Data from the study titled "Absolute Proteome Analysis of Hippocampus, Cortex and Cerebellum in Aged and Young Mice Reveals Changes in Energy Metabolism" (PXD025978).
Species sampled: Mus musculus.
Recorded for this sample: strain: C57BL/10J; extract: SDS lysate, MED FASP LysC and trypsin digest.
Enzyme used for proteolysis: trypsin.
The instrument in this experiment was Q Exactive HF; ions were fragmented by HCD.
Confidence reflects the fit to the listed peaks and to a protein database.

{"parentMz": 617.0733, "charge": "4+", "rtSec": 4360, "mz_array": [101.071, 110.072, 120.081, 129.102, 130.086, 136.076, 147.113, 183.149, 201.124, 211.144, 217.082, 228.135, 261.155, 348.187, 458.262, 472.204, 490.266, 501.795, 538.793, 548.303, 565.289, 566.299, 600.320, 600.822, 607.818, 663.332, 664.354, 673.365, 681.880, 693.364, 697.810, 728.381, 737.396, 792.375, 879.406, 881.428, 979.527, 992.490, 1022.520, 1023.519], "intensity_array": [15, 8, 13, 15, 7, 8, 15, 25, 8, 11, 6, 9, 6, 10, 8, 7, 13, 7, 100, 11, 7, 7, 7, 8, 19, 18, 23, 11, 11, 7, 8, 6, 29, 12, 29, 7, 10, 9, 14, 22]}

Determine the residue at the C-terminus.
K, lysine.

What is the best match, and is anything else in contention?
INEDPRVHGLTLQISEDSLSNK (confident, 99%)

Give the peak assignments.
147.113	y1
261.155	y2
348.187	y3
548.303	y5
663.332	y6
792.375	y7
879.406	y8
992.490	y9
228.135	b2
472.204	b4
566.299	b10++
673.365	b12++
737.396	b13++
129.102	y1-H2O
130.086	y1-NH3
607.818	b11-H2O++
664.354	b12-H2O++
201.124	int(IS)
217.082	int(SE)
101.071	Imm-Q
110.072	Imm-H

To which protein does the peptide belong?
Monofunctional C1-tetrahydrofolate synthase, mitochondrial (Mthfd1l, Q3V3R1), residues 146 to 167.

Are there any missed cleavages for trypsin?
The count is 1, after R6.

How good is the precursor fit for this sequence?
Compared with the calculated m/z (617.0712), the error amounts to +3.4 ppm.

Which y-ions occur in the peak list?
y1, y2, y3, y5, y6, y7, y8 and y9.